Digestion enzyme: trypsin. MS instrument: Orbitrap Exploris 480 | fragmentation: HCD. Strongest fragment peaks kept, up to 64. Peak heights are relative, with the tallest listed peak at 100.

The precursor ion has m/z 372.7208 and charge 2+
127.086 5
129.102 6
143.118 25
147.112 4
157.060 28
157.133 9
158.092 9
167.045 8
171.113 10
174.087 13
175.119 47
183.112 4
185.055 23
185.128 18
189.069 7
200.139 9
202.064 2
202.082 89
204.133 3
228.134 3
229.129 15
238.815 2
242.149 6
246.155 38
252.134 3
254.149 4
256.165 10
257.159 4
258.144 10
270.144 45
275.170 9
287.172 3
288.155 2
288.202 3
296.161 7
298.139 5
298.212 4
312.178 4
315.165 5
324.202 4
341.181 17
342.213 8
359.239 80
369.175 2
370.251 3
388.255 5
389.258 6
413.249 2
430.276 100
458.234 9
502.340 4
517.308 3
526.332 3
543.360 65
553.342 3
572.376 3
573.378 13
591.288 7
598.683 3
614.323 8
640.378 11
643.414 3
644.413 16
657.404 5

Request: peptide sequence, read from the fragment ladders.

The neutral mass calculated from the precursor m/z 372.7208 and charge 2+ is 743.427 Da.

Reading the y ions from the C-terminus, with water plus a proton (19.018) as the start:
y1 175.119: +156.101 = R
y2 246.155: +71.036 = A
y3 359.239: +113.084 = L/I
y4 430.276: +71.037 = A
y5 543.360: +113.084 = L/I
y6 657.404: +114.044 = N
Intact peptide (MH+) less the final y ion: 87.03 = S

b ions, from the N-terminus, starting at a proton (1.007):
b2 202.082: +201.075 = a gap (could be N + S, in either order)
b3 315.165: +113.083 = L/I

The peptide assignment is SNLALAR, for which the calculated mass is 743.429 Da. Telling L from I takes more than these masses.

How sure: confident
Peak identities:
ion	m/z
y4	430.28
b2	202.08
y3	359.24
y5	543.36
y1	175.12
y2	246.16
b2-NH3	185.06
LA internal	185.13
y2-NH3	229.13
a2	174.09
y6-NH3	640.38
ALA internal	256.17
y1-NH3	158.09
NL-CO internal	200.14
LA-CO internal	157.13
y3-NH3	342.21
b3	315.17
y6	657.40
b3-NH3	298.14
LAL internal	298.21
y5-NH3	526.33
NL internal	228.13
a3	287.17
y4-NH3	413.25
b4-NH3	369.18